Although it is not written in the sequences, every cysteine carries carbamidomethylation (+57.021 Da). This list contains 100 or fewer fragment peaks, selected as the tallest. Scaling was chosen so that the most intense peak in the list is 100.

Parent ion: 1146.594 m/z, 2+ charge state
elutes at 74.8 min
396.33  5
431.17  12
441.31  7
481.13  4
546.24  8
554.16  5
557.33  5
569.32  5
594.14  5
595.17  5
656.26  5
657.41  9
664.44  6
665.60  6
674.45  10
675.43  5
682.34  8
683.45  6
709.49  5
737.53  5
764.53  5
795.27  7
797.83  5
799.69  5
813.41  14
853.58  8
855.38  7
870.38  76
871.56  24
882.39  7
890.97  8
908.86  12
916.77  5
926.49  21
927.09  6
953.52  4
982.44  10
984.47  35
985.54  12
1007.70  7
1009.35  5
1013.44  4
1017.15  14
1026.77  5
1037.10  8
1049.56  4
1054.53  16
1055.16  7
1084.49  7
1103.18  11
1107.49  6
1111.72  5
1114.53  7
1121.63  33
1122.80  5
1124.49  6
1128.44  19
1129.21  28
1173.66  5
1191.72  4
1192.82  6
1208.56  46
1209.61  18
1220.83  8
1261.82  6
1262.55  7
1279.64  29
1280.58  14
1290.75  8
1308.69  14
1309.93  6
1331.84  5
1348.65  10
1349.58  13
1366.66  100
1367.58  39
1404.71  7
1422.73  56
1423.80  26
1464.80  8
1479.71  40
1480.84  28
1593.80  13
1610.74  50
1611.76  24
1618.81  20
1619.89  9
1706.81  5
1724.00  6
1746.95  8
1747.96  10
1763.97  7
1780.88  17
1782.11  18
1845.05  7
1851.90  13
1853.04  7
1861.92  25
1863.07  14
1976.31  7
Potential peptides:
1. ALGAQAGIMISASHNPVQDNGIK (confidence 99%)
PTMs: none | Formula: C97H162N30O32S | Theoretical neutral mass: 2291.1692 Da | Intensity explained: 75% | Protein's organism: Thermaerobacillus caldiproteolyticus | Order taken from the database: A1-L2, G3-Q5, P16-V17, N20-K23
What each peak is:
431.17  y4+
441.31  b5+
546.24  y5+
569.32  b7+
656.26  y6-H2O+
664.44  b8-H2O+
674.45  y6+
675.43  y6+ isotope
682.34  b8+
813.41  b9+
870.38  y8+
871.56  y8+ isotope
890.97  y17++
926.49  b10+
984.47  y9+
985.54  y9+ isotope
1013.44  b11+
1017.15  b21++ or y20-H2O++
1054.53  y21++
1084.49  b12+
1121.63  y10+
1122.80  y10+ isotope
1208.56  y11+
1209.61  y11+ isotope
1262.55  y12-NH3+
1279.64  y12+
1280.58  y12+ isotope
1290.75  b14-H2O+
1308.69  b14+
1348.65  y13-H2O+
1349.58  y13-NH3+
1366.66  y13+
1367.58  y13+ isotope
1404.71  b15-H2O+
1422.73  b15+
1423.80  b15+ isotope
1479.71  y14+
1480.84  y14+ isotope
1593.80  y15-NH3+
1610.74  y15+
1611.76  y15+ isotope
1618.81  b17+
1619.89  b17+ isotope
1706.81  y16-NH3+
1724.00  y16+
1746.95  b18+
1747.96  b18+ isotope
1780.88  y17+
1851.90  y18+
1853.04  y18+ isotope
1861.92  b19+
1863.07  b19+ isotope

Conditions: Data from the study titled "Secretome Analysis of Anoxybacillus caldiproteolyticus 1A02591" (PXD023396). The sample analysed here came from Thermaerobacillus caldiproteolyticus. Culture supernatant after 12 h at 55°C in casein medium; proteins precipitated with TCA/acetone, denatured in guanidine-HCl, reduced, alkylated, trypsin digested, ZipTip C18 desalted; LC-MS/MS on LTQ Orbitrap Elite. Sample details: strain: 1A02591; material: culture supernatant (secretome); medium: casein medium (0.3% casein, 0.2% yeast extract, artificial seawater, pH 7.5); time: 12 h growth at 55°C; extract: TCA/acetone precipitated proteins, trypsin digest; genome: JAEILW000000000. The protease here was trypsin. The instrument in this experiment was LTQ Orbitrap Elite; ions were fragmented by CID. Expect fragment mass errors of up to 0.5 m/z.